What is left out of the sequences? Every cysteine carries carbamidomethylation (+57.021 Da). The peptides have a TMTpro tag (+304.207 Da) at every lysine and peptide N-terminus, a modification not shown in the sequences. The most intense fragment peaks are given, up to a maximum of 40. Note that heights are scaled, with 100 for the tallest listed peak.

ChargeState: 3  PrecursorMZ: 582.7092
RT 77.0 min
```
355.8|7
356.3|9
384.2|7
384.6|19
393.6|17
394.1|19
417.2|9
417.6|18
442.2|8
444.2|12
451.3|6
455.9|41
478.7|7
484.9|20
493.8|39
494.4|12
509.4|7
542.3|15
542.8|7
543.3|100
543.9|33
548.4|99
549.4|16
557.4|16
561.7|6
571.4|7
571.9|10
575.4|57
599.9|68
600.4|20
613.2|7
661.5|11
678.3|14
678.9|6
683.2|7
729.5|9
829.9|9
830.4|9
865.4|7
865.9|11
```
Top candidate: QGGVAAVVVLPK (confidence 0.90)
Mods: only the fixed ones
Elemental formula: C68[13C]14H142N16[15N]4O20
Theoretical neutral mass: 1745.1060 Da
Precursor error: -0.2 ppm
Cleavages seen: 5 of 11
Protein: Signal transduction histidine-protein kinase/phosphatase MprB (KY5_5427, A0A291QG71)
Organism: Streptomyces formicae
Residues whose order the peaks leave open: Q1-V7
Peak identities:
  444.2 b7^2
  451.3 y1
  484.9 b8-H2O^2
  493.8 b8^2
  543.3 b9^2
  548.4 y2
  549.4 y2+i
  599.9 b10^2
  661.5 y3

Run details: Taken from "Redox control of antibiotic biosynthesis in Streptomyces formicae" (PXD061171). Organism(s): Streptomyces formicae. Sample details: material: whole-cell biomass; medium: SFM agar; time: 5 days growth. Protease: trypsin. The fragmentation method was CID, and the measurements were made on Orbitrap Eclipse. Fragment tolerance: 0.5 m/z.